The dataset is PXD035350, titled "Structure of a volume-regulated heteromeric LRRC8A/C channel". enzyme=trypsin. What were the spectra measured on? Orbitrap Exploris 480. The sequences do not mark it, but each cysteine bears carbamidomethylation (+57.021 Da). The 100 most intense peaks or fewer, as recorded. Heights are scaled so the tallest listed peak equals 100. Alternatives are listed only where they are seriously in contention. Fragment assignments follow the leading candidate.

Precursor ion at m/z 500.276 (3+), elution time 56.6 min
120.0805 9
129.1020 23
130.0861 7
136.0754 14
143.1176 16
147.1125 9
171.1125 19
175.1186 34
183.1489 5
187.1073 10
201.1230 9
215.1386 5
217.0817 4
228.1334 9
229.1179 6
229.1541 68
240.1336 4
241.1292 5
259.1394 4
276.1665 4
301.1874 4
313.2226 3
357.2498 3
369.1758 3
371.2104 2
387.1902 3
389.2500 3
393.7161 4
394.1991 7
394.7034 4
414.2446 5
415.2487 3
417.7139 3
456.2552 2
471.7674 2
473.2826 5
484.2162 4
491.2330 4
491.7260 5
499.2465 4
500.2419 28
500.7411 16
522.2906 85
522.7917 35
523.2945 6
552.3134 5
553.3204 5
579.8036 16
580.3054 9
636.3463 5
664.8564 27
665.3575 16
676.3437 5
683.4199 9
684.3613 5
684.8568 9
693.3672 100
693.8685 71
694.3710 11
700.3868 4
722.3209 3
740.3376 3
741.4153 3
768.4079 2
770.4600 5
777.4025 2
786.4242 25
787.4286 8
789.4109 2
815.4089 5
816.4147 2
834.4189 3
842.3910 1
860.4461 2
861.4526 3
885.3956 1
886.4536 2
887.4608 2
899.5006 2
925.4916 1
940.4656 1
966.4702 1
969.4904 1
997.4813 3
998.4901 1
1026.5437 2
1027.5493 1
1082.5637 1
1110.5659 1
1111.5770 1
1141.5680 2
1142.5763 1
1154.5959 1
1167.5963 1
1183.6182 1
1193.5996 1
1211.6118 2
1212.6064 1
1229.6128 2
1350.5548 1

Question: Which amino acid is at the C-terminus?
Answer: Arginine (R)

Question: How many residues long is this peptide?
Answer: It has 13 residues.

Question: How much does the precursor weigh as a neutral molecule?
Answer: In daltons, 1497.806, from (m/z − 1.00728) × 3.

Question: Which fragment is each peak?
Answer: immonium Y = 136.0754, a2 = 143.1176, b2 = 171.1125, y1 = 175.1186, LD-CO internal = 201.1230, IT internal = 215.1386, DT internal = 217.0817, b3 = 228.1334, LD internal = 229.1179, y2-NH3 = 259.1394, y2 = 276.1665, GLDT internal = 387.1902, y3 = 389.2500, y6(2+) = 393.7161, y7(2+) = 471.7674, y8(2+) = 522.2906, y8(2+)+i = 522.7917, y8(2+)+2i = 523.2945, y4 = 552.3134, y9(2+) = 579.8036, y9(2+)+i = 580.3054, y10(2+) = 636.3463, y11(2+) = 664.8564, y11(2+)+i = 665.3575, y12-H2O(2+) = 684.3613, y12-NH3(2+) = 684.8568, y12(2+) = 693.3672, y12(2+)+i = 693.8685, y12(2+)+2i = 694.3710, y6-H2O = 768.4079, y6 = 786.4242, y6+i = 787.4286, y7-NH3 = 925.4916, y8-NH3 = 1026.5437, y8-NH3+i = 1027.5493, b10 = 1110.5659, b10+i = 1111.5770, y9-NH3 = 1141.5680, y9-NH3+i = 1142.5763

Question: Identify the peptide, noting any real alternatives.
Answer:
  LGGLDTRPHYITR: 99%

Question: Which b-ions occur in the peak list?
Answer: b2, b3 and b10.

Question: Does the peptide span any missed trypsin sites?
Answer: None.